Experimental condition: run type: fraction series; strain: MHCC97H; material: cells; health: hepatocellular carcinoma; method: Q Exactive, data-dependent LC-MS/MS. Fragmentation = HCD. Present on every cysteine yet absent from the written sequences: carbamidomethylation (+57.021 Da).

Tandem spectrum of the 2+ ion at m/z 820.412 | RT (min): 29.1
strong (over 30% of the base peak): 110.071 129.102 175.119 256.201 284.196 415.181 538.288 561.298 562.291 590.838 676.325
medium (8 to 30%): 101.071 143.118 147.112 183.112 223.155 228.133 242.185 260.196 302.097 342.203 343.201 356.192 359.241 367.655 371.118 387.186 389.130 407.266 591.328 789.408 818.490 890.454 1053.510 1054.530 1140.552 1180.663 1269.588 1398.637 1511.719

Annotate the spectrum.
175.119	y1
359.241	y3
561.298	y5
676.325	y6
789.408	y7
890.454	y8
1053.510	y9
1140.552	y10
1269.588	y11
1398.637	y12
1511.719	y13
242.185	b2
387.186	internal SDLA

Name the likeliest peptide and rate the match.
KLEESYTLN[Deamidated]SDLAR, secure